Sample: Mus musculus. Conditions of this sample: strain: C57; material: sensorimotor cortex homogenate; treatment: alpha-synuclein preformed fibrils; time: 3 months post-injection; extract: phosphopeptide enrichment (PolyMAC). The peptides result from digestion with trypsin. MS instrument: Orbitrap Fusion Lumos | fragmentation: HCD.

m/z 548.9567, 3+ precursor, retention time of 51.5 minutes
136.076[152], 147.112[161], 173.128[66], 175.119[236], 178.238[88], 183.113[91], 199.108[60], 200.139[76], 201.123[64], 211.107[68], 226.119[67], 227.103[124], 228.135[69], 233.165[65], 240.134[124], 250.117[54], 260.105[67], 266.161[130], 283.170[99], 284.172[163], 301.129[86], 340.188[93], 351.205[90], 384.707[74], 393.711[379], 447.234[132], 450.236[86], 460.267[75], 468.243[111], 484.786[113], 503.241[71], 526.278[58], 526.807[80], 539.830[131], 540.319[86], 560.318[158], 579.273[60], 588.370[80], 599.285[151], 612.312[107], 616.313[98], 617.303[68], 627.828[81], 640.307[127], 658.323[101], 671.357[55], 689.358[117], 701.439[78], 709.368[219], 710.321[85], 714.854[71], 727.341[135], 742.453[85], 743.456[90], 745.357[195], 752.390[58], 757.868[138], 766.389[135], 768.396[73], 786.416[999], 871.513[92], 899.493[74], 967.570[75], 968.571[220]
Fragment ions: 175.119 -> y1, 709.368 -> y11++, 136.076 -> imm(Y), 757.868 -> y12-NH3++, 766.389 -> y12++, 627.828 -> y10++, 526.807 -> y8++, 588.370 -> y4, 701.439 -> y5, 200.139 -> a2, 460.267 -> y3, 228.135 -> b2, 211.107 -> b2-NH3
Match: LNYSDHDVIKWVR
P(correct): 98%
Mods: none; Intensity explained: 19%; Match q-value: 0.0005; Source protein: AP-2 complex subunit mu (Ap2m1, P84091); Location: 411-423
Probable co-eluting peptide: EKVEMQLPELYHK, 3+, precursor 548.62. Ions: 147.112 -> y1, 284.172 -> y2, 447.234 -> y3, 560.318 -> y4, 689.358 -> y5, 745.357 -> b6, 786.416 -> y6